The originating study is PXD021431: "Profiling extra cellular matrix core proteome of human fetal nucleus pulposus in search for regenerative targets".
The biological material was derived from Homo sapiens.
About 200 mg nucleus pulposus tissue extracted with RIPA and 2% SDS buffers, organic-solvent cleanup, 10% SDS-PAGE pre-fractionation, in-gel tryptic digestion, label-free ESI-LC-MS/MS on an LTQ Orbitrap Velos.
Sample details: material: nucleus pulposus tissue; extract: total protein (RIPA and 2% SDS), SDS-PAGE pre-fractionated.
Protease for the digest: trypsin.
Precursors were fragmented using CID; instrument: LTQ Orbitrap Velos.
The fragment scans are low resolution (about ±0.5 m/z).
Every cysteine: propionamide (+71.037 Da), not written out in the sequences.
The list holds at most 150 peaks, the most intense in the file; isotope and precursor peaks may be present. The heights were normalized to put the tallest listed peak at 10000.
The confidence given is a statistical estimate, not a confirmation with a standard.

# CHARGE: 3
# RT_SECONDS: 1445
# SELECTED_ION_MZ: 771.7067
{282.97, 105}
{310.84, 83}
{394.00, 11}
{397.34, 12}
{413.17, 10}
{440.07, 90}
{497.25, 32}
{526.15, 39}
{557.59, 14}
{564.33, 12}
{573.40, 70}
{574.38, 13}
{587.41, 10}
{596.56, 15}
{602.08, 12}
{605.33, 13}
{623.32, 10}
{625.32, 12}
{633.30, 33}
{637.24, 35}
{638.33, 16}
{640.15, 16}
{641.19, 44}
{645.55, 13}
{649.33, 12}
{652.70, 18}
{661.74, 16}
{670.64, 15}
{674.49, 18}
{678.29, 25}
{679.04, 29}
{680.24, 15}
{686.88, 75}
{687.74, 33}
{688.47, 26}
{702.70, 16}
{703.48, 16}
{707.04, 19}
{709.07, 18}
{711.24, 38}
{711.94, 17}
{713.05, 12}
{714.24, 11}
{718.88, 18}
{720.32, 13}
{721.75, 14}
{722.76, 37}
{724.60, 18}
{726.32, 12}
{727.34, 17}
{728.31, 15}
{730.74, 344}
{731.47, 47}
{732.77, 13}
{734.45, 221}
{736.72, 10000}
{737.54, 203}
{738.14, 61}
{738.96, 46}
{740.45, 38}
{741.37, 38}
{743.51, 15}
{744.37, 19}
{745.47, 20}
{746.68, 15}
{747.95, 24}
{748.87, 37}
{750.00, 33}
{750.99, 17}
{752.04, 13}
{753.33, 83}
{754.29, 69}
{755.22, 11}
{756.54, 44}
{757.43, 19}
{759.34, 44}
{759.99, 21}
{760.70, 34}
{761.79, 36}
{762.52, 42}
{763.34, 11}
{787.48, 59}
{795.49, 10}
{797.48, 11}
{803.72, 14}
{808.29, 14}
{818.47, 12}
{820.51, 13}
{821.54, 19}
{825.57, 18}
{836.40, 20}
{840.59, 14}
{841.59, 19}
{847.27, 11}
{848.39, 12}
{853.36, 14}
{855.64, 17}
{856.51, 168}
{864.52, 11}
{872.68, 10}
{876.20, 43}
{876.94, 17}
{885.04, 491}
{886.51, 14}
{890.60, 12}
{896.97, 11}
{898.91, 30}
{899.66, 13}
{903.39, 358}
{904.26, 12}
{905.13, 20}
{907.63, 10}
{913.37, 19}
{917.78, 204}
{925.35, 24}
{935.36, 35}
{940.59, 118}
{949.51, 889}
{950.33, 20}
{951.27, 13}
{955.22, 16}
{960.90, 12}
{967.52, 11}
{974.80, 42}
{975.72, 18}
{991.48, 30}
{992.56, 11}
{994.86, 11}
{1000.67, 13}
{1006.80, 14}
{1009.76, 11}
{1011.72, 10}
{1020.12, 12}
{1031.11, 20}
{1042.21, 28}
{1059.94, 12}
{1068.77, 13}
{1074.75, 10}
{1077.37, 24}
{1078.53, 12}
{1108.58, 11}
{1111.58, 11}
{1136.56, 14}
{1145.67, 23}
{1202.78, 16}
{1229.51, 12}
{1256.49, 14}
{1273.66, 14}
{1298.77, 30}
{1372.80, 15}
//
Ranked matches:
1. FYEGPELVADSNVVLDTTMRG, probability 60%
Interpreted peaks: no assignments